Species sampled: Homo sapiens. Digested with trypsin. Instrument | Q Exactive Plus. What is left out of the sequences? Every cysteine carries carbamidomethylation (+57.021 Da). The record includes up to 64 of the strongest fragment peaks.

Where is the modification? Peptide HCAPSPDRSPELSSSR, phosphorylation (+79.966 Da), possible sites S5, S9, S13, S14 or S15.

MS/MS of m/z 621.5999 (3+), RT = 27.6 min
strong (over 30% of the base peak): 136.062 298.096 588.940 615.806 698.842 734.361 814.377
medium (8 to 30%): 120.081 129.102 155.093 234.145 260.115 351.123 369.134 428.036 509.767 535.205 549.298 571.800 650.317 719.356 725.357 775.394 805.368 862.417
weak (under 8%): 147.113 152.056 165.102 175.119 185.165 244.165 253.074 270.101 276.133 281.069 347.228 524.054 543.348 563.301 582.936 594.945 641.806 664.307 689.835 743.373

The observation of y9++ at 509.767, y11++ at 615.806 and y8 at 862.417 is consistent with S5 and inconsistent with S9. Agreement with y9++ at 509.767, y11++ at 615.806 and y7 at 775.394 is found for S5 but not for S13. Supporting ion data: y9++ at 509.767, y11++ at 615.806 and y7 at 775.394. Fit: S5, not S14. The answer is S5, corresponding to HCAPS(+79.97)PDRSPELSSSR.

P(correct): 99%
What each peak is:
mz,ion
814.38,y15-H3PO4++
698.84,y13-H3PO4++
615.81,y11++
588.94,precursor-H3PO4+++
734.36,y14-H3PO4++
298.10,b2
509.77,y9++
351.12,b3-H2O
775.39,y7
650.32,y12-H3PO4++
535.21,b5-H3PO4
862.42,y8
369.13,b3
549.30,y5
175.12,y1
270.10,a2